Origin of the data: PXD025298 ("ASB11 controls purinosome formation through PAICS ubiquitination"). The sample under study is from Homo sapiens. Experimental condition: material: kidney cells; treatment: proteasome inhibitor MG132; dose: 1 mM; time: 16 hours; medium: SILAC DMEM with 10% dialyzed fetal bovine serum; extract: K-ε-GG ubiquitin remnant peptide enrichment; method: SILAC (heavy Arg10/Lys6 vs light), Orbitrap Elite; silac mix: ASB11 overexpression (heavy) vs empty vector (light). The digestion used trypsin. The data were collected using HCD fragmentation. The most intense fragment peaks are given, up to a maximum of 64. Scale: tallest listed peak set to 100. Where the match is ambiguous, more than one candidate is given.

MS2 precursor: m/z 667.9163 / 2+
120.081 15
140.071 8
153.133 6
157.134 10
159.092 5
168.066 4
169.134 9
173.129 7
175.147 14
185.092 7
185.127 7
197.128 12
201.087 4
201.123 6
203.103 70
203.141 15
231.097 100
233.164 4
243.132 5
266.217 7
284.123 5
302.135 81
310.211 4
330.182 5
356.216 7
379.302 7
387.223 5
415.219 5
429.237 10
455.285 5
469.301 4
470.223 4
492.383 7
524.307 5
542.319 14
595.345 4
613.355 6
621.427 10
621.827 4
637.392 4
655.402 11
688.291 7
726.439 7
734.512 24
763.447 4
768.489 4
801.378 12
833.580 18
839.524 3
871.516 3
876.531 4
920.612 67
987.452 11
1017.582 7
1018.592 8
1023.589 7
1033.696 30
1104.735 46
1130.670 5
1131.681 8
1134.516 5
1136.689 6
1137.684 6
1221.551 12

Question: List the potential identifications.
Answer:
* TEALSVIELLLK[+6.0201] 99%

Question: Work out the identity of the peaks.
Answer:
mz,ion
231.097,b2
302.135,b3
203.103,a2
920.612,y8
1104.735,y10
1033.696,y9
734.512,y6
833.580,y7
429.237,int. SVIE
157.134,int. AL-CO
621.427,y5
492.383,y4
379.302,y3
266.217,y2
356.216,int. IEL
173.129,int. LS-CO
185.127,int. AL
153.133,y1
201.123,int. LS
455.285,int. VIEL
415.219,b4
243.132,int. IE
284.123,b3-H2O
387.223,a4
201.087,int. EA
469.301,int. IELL

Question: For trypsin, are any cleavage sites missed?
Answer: Zero.